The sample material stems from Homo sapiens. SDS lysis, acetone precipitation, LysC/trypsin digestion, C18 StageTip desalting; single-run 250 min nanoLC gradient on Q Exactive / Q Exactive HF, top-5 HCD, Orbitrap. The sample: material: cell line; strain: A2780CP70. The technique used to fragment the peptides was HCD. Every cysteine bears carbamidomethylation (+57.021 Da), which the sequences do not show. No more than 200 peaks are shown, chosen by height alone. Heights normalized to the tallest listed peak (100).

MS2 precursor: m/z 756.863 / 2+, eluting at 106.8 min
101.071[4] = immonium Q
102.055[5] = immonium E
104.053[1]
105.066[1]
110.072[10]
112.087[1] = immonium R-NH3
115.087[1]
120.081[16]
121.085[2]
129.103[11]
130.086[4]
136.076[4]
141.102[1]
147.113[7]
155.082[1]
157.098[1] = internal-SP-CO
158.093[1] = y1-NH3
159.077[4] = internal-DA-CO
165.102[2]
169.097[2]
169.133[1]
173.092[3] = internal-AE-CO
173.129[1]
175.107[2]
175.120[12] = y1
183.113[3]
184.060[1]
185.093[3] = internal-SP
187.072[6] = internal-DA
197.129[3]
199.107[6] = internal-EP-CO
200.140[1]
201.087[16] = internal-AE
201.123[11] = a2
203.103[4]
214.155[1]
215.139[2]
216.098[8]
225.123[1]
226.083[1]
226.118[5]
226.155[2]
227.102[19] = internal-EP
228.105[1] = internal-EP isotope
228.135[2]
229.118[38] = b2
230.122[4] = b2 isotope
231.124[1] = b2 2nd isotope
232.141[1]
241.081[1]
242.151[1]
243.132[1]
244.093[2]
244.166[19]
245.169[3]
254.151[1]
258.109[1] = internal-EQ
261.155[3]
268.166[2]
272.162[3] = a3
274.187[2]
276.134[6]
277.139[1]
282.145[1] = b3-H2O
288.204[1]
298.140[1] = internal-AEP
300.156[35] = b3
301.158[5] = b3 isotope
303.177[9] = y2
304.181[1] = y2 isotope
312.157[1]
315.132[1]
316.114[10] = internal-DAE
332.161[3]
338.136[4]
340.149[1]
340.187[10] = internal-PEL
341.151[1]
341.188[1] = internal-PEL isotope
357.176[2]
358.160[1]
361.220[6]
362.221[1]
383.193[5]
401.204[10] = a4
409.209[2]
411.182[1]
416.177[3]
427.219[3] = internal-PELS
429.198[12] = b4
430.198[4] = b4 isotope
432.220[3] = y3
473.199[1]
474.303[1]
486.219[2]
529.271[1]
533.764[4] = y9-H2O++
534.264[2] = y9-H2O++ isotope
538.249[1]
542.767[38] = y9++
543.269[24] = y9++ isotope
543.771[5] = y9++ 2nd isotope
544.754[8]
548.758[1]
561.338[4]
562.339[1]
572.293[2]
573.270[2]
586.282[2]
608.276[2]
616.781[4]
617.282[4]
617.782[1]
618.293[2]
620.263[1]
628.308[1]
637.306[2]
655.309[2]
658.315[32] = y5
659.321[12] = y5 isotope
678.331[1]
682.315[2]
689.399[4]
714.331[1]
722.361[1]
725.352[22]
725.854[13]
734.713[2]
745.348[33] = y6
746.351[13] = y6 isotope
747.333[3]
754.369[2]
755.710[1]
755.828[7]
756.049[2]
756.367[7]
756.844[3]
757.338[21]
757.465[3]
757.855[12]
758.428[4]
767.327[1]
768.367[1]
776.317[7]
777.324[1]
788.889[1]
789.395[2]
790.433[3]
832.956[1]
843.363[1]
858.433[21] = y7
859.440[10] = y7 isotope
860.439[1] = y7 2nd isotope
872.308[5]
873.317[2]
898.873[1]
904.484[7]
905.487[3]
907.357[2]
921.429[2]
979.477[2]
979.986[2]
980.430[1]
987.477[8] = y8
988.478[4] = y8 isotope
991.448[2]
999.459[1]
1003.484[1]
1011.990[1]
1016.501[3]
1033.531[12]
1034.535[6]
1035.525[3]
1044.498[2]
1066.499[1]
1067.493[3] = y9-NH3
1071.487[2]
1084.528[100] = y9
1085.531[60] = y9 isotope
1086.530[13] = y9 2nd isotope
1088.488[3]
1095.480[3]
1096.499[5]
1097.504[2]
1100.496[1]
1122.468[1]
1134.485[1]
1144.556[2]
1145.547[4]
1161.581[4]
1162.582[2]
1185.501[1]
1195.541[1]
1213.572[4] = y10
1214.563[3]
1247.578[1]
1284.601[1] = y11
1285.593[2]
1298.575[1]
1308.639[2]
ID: LDAEPELSPEEQR, probability 0.99
Modifications: none
Molecular formula: C63H101N17O26
Explained intensity: 58%
Bond coverage: 10 of 12
From protein: Protein cholesin (CHLSN, Q9BRJ6)
Position in protein: 52-64
Species: Homo sapiens
Precursor neutral mass: 1511.711 Da